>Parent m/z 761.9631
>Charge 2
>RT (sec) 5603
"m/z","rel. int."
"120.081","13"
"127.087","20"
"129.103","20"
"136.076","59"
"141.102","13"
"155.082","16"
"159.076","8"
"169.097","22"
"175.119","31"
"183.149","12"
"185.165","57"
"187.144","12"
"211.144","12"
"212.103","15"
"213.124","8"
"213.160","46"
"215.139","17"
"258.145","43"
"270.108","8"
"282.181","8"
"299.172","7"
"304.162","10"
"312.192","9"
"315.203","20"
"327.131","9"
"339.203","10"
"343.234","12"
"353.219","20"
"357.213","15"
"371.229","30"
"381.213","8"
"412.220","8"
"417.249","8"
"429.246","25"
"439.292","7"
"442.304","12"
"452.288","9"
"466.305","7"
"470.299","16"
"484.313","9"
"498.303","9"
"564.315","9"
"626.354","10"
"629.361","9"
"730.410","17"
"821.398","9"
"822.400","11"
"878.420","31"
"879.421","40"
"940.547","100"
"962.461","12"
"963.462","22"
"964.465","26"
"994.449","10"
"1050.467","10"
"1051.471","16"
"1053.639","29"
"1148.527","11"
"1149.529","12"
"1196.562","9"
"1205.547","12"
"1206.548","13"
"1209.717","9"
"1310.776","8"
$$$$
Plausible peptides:
  VLTGVLPITSINPAK (confidence 0.99)
Modifications: none
Molecular formula: C70H123N17O20
Calculated mass: 1521.9130 Da
Precursor mass error: -0.9 ppm
Explained intensity: 45%
Bonds covered: 9 of 14
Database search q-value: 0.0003
Interpreted peaks:
- y1-H2O, 129.103
- a2, 185.165
- b2, 213.160
- TGV internal, 258.145
- PIT internal, 312.192
- y3, 315.203
- a4, 343.234
- b4-H2O, 353.219
- b4, 371.229
- y4-NH3, 412.220
- y4, 429.246
- a5, 442.304
- b5-H2O, 452.288
- b5, 470.299
- PITSIN internal, 626.354
- y6, 629.361
- y7, 730.410
- y9, 940.547
- y10, 1053.639
- y12, 1209.717
- y13, 1310.776

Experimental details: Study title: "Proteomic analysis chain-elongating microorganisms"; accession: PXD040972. Sample conditions: organism: Clostridium kluyveri-dominated enrichment culture; material: cell pellet; medium: mineral medium. Proteins were digested with trypsin. MS/MS on Q Exactive, fragmentation by HCD.